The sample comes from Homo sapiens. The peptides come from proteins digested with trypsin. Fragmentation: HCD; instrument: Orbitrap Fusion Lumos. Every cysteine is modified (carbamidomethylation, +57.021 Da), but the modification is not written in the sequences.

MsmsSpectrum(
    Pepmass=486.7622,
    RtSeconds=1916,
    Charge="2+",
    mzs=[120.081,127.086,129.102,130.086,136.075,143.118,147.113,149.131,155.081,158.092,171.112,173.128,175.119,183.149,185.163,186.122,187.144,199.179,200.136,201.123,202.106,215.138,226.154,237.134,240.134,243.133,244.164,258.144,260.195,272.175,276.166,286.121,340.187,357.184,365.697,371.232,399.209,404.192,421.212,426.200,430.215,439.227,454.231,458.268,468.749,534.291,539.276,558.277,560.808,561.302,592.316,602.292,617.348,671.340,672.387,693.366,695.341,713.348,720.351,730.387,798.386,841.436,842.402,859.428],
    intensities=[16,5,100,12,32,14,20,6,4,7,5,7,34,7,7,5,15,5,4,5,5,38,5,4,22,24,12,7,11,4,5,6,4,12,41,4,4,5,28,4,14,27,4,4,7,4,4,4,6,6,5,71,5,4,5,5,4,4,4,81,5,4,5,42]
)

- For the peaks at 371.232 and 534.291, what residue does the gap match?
  The distance between the peaks is 163.059, which fits the residue mass of tyrosine (Y), 163.063.

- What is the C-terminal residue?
  Arginine (R).

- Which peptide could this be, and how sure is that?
  * IEKYYTR, confident

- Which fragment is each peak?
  {"y5": 730.387, "y4": 602.292, "y6": 859.428, "y5 2+": 365.697, "a2": 215.138, "y1": 175.119, "imm Y": 136.075, "y3": 439.227, "b2": 243.133, "EK-H2O internal": 240.134, "y6 2+": 430.215, "y5-NH3 2+": 357.184, "y1-NH3": 158.092, "EK internal": 258.144, "y2": 276.166, "y6-NH3": 842.402, "b4": 534.291, "b3": 371.232}

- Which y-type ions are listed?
  y1, y2, y3, y4, y5 and y6.